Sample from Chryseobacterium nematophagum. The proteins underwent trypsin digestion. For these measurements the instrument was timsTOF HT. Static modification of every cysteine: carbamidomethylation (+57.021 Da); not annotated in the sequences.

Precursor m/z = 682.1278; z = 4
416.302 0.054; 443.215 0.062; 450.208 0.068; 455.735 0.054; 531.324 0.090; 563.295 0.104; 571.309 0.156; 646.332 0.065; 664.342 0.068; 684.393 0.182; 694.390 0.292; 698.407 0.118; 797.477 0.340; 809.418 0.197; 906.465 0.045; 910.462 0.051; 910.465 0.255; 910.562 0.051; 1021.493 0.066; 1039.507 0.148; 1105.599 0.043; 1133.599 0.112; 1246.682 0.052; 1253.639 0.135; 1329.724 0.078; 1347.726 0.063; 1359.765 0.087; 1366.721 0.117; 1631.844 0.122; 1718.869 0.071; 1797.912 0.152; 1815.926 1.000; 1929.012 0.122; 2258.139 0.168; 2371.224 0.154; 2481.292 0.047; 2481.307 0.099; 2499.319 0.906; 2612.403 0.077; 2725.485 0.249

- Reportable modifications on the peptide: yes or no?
  No, nothing to report.

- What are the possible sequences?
  1. IIKIDDVIPSHQITLETDYDRIK	0.99

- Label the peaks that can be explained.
  y3 416.302, internal-IDDV 443.215, internal-PSHQ 450.208, y7 2+ 455.735, y4 531.324, internal-PSHQI 563.295, internal-PSHQIT 664.342, y5 694.390, b6 698.407, b7 797.477, y6 809.418, y7 910.462, b8 910.562, y8-H2O 1021.493, y8 1039.507, y10 1253.639, b12 1359.765, y11 1366.721, y13 1631.844, y14 1718.869, y15-H2O 1797.912, y15 1815.926, y16 1929.012, y19 2258.139, y20 2371.224, y21-H2O 2481.292, y21 2499.319, y22 2612.403, prec 2725.485

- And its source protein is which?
  Peptidylprolyl isomerase (D1632_14250, A0A3M7L9P6), residues 386 to 408 (not unique: other genes encoding it, 1).

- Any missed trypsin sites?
  Yes; the enzyme missed 2, after K3 and R21.

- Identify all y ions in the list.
  y3, y4, y5, y6, y7, y8, y10, y11, y13, y14, y15, y16, y19, y20, y21 and y22.

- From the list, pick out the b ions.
  b6, b7, b8 and b12.